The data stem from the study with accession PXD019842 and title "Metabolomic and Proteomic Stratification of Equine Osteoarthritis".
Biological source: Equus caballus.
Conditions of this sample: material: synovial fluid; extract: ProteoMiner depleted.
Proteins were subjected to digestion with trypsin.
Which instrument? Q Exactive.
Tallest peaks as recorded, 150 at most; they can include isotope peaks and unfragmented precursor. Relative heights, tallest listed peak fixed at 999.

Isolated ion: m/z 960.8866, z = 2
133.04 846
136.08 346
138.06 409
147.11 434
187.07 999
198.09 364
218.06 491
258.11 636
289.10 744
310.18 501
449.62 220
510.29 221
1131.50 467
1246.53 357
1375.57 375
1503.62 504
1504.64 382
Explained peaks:
133.04,imm(C(cam))
136.08,imm(Y)
147.11,y1
187.07,b2
218.06,internal C(+57.02)G
258.11,b3
289.10,internal AC(+57.02)G
310.18,y2
510.29,y4
1131.50,y10
1246.53,y11
1375.57,y12
1503.62,y14
1504.64,y14 iso1
Putative peptide: GEAC(+57.02)GAEDSDTC(+57.02)GTSLYK (confident)
Precursor error: +3.8 ppm; Share of listed intensity explained: 88%; From protein: Fibulin-2 (FBLN2, F6YCN2); Location: 498-515; Observed mass: 1919.759 Da